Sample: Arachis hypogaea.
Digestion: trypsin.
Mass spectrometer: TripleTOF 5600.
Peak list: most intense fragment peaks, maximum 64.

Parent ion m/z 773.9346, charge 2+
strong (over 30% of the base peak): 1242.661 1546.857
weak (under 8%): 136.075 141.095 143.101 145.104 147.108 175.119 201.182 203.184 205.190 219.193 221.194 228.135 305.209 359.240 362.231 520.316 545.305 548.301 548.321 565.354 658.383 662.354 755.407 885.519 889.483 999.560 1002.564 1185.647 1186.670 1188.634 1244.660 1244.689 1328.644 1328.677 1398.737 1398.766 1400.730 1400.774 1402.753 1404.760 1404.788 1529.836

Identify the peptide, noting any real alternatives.
(itraq8)-GWNLNLGELAR (99%)

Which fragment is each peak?
precursor 1546.857
b1 362.231
y9 999.560
y1 175.119
y10 1185.647
b3 662.354
y3 359.240
b5 889.483
y8 885.519
a2 520.316
y5 545.305
b8 1188.634
y6 658.383
b2 548.321
b6 1002.564
y7-NH3 755.407

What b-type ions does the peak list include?
b1, b2, b3, b5, b6 and b8.

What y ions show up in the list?
y1, y3, y5, y6, y8, y9 and y10.

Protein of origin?
6-phosphogluconate dehydrogenase, decarboxylating (Ahy_A04g020728, A0A445DIG0), residues 364 to 374 (other genes whose proteins hold it: 1).